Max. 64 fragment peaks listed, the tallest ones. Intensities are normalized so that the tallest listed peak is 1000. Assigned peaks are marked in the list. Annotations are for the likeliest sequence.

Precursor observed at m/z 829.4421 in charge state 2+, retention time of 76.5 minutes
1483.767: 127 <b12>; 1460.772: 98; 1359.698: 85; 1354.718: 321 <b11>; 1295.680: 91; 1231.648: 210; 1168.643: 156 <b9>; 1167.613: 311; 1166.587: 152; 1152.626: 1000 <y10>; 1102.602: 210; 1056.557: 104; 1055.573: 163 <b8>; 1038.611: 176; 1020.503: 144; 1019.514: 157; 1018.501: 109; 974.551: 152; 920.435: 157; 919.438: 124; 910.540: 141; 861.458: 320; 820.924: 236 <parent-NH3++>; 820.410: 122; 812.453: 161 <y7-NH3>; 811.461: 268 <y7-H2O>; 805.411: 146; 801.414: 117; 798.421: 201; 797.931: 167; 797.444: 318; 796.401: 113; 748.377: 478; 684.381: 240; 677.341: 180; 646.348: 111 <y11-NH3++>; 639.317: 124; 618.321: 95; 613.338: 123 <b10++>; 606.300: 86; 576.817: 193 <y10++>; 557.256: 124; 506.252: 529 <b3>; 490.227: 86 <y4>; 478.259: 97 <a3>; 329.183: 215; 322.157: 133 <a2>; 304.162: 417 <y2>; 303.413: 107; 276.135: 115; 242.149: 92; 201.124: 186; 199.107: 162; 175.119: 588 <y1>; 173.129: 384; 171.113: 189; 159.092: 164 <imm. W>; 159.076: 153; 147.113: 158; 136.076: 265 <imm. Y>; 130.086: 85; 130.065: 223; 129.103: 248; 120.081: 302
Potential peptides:
- WYRPPELLLGEER: high, 99%
Molecular formula: C77H116N20O21; Calculated monoisotopic mass: 1656.8624 Da; Precursor error: +4.4 ppm; Backbone bonds with an ion: 6 of 12; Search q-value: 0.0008; Precursor neutral mass: 1656.870 Da; Order taken from the database: W1-R3, P4-L8

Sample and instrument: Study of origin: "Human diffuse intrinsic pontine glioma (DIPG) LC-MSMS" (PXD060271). The sample derives from Homo sapiens. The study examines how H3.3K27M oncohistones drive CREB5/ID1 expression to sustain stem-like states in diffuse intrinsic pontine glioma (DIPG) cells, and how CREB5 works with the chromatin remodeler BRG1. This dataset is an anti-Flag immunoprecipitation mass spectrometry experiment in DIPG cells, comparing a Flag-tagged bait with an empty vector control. Sample details: material: cells; extract: anti-Flag immunoprecipitation. Cleaved with trypsin. Instrument: Q Exactive HF (fragmentation by HCD).